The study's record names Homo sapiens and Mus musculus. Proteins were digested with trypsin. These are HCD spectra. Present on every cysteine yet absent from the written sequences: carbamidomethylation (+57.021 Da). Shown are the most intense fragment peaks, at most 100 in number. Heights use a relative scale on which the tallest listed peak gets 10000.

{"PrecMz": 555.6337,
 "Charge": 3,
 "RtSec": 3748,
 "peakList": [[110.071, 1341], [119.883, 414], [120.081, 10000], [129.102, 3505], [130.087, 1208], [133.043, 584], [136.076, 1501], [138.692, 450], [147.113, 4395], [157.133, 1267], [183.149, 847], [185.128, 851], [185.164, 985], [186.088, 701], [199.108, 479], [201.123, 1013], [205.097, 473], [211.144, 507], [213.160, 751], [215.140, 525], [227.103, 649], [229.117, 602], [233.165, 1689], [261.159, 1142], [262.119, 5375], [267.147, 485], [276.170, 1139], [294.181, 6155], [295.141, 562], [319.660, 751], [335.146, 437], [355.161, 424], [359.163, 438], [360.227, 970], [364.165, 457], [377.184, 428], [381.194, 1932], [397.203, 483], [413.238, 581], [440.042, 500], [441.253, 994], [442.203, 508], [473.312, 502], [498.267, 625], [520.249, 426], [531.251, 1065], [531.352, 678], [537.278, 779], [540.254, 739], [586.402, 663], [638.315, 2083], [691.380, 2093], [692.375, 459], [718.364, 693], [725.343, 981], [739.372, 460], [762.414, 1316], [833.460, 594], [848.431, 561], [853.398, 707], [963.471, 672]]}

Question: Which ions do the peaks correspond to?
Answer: 147.113 y1, 397.203 y3, 199.108 y3^2, 638.315 y6, 319.660 y6^2, 725.343 y7, 853.398 y8, 540.254 y10^2, 261.159 b2, 360.227 b3, 473.312 b4, 586.402 b5, 129.102 y1-H2O, 130.087 y1-NH3, 531.251 y10-H2O^2, 233.165 a2, 355.161 internal PEQ, 120.081 immonium F, 136.076 immonium Y

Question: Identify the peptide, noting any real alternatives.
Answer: LFVLLPEQSPGSYSK
Match confidence: secure
Lower-ranked matches: none

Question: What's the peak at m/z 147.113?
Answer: You are looking at y1 at m/z 147.113, which corresponds to the last residue (K), charge 1+.

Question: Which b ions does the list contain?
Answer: b2, b3, b4 and b5.

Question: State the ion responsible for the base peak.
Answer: The peak at m/z 120.081 belongs to immonium F, i.e. the immonium ion of phenylalanine.